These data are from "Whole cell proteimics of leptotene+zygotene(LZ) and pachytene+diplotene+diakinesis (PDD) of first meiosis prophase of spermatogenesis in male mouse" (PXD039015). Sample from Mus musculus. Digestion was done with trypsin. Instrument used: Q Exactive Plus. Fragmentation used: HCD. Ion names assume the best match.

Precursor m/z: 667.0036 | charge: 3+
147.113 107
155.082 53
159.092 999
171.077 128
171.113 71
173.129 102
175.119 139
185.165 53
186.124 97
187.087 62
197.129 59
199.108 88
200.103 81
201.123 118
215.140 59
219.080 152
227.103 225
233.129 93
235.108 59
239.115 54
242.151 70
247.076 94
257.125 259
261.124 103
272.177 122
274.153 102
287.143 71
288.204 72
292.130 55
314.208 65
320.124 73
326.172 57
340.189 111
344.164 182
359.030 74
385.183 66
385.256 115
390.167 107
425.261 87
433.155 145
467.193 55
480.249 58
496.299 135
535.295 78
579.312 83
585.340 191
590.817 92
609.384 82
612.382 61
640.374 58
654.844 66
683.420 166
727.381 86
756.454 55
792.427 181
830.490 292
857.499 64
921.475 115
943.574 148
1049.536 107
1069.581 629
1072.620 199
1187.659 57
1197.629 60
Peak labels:
mz,ion
175.119,y1 +R
288.204,y2 +I
425.261,y3 +H
496.299,y4 +A
609.384,y5 +L
756.454,y6 +F
857.499,y7 +T
1069.581,y9 +PD
535.295,y9++
1197.629,y10 +Q
727.381,y13++ +GAQ
247.076,b2 +DM
433.155,b3 +W
590.817,y10-NH3++
654.844,y11-NH3++
219.080,a2
242.151,internal LGA
257.125,internal GAQ
385.183,internal GAQQ
159.092,Imm-W
Match: DMWLGAQQPDTFLAHIR
How sure: 99%
Modified residues: none
Formula: C90H135N25O25S
Calculated mass: 1997.9782 Da
Precursor error: +5.4 ppm
Cleavages seen: 12 of 16
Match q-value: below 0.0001
Source protein: Nucleolar pre-ribosomal-associated protein 1 (Urb1, Q571H0)
Residues: 2223-2239
Taxon: Mus musculus
Precursor neutral mass: 1997.989 Da
Residues the ladder does not order: D1-M2, G5-Q7, P9-D10